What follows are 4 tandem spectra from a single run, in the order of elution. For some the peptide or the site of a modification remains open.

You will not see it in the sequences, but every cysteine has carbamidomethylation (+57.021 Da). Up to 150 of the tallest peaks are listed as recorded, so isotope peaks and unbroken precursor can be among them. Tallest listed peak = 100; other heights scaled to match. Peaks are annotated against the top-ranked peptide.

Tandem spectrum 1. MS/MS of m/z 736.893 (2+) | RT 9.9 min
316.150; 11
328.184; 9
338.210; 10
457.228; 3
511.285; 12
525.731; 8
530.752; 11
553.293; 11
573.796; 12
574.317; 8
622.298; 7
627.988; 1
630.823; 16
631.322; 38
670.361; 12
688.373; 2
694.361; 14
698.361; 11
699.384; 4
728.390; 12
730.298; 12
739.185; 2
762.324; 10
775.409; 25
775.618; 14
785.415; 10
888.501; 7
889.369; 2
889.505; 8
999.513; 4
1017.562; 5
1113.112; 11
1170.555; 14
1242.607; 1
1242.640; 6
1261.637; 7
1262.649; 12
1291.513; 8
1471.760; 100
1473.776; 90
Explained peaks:
| m/z | ion |
|---|---|
| 688.373 | y6 |
| 775.409 | y7 +S |
| 888.501 | y8 +L |
| 630.823 | y11++ +DEQ |
| 328.184 | b3 +VID |
| 457.228 | b4 +E |
| 698.361 | b6 +QL |
| 785.415 | b7 +S |
| 1170.555 | b11 |
| 670.361 | y6-H2O |
| 999.513 | y9-NH3 |
| 1242.607 | y11-H2O |
| 622.298 | y11-NH3++ |
| 728.390 | p-NH3++ |
Call: VIDEQLSEQGAKR - 0.99
Modifications: none
Share of listed intensity explained: 24%

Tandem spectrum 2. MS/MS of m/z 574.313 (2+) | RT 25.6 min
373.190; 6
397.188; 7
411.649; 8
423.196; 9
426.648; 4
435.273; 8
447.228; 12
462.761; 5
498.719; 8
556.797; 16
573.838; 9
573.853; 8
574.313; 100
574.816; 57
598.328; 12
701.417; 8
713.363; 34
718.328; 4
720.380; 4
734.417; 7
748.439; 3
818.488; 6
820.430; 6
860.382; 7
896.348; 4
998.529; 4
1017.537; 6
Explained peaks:
| m/z | ion |
|---|---|
| 435.273 | y3 +LFR |
| 734.417 | y6 +ALD |
| 598.328 | b6 |
| 713.363 | b7 +D |
| 397.188 | b4-NH3 |
| 574.313 | p++ |
| 574.816 | p++ isotope |
Call: GREAALDLFR - 0.45 or GREAALDIFR - 0.45
Leucine and isoleucine cannot be told apart here.

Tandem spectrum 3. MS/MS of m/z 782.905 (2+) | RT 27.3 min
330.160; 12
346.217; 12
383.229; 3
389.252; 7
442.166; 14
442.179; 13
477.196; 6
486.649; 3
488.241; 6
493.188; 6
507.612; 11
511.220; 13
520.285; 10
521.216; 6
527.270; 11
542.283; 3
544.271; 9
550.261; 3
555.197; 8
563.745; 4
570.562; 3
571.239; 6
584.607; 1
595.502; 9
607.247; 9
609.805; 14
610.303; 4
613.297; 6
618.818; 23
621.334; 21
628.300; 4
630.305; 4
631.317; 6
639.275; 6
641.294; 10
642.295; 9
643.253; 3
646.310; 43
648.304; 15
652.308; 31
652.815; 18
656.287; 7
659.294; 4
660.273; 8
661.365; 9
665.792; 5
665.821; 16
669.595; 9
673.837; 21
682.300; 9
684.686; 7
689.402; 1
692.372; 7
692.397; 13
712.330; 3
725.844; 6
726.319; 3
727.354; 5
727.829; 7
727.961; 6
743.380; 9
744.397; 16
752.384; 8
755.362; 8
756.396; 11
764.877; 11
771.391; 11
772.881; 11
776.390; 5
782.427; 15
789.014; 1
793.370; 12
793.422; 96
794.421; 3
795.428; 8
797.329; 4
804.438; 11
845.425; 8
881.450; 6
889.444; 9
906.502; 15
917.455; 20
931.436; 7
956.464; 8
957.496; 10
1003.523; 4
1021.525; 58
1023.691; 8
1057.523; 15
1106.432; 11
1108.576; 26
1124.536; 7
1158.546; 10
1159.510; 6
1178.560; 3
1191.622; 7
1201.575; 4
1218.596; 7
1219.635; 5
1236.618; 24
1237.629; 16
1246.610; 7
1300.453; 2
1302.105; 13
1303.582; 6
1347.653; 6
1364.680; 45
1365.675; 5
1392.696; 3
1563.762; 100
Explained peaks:
| m/z | ion |
|---|---|
| 389.252 | y3 +LTR |
| 520.285 | y4 +M |
| 621.334 | y5 +T |
| 692.372 | y6 +A |
| 793.422 | y7 +T |
| 906.502 | y8 +L |
| 1021.525 | y9 +D |
| 1108.576 | y10 +S |
| 1236.618 | y11 +Q |
| 618.818 | y11++ |
| 1364.680 | y12 +Q |
| 544.271 | b5 |
| 659.294 | b6 +D |
| 776.390 | y7-NH3 |
| 1003.523 | y9-H2O |
| 1218.596 | y11-H2O |
| 609.805 | y11-H2O++ |
| 1347.653 | y12-NH3 |
| 673.837 | y12-H2O++ |
| 641.294 | b6-H2O |
| 755.362 | b7-NH3 |
| 1158.546 | b11-H2O |
| 1159.510 | b11-NH3 |
| 610.303 | y11-H2O++ isotope |
| 794.421 | y7 isotope |
| 1237.629 | y11 isotope |
| 1365.675 | y12 isotope |
Call: SLQQSDLTATMLTR - 0.99
Modifications: none
Share of listed intensity explained: 36%

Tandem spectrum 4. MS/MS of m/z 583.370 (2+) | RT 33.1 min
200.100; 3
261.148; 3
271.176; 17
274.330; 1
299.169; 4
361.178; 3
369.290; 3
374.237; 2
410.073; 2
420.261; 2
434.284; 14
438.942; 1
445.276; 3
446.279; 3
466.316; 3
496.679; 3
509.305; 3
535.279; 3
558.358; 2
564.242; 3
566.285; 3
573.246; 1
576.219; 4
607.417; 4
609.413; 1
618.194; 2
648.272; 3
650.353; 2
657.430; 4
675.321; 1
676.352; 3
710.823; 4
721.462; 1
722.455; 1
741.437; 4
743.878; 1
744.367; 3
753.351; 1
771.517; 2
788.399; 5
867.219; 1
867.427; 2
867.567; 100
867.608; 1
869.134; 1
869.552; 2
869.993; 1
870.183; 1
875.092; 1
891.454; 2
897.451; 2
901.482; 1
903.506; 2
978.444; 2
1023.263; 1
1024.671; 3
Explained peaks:
| m/z | ion |
|---|---|
| 374.237 | y3 +INK |
| 445.276 | y4 +A |
| 558.358 | y5 +I |
| 657.430 | y6 +V |
| 867.567 | y8 +PI |
| 434.284 | y8++ |
| 200.100 | b3 +AAG |
| 299.169 | b4 +V |
| 509.305 | b6 +PI |
| 721.462 | b8 +VI |
| 271.176 | a4 |
| 607.417 | int. PIVIAI |
Call: AAGVPIVIAINK - 0.99
Modifications: none
Share of listed intensity explained: 64%

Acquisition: The sample derives from Nicotiana benthamiana. The sample: material: leaf; treatment: TurboID-EYFP-p14 (bait); extract: streptavidin enrichment of biotinylated proteins; dose: 200 µM biotin; time: 40 h post-infiltration plus 6 h biotin; method: timsTOF Pro 2, DDA. The digest was prepared with trypsin.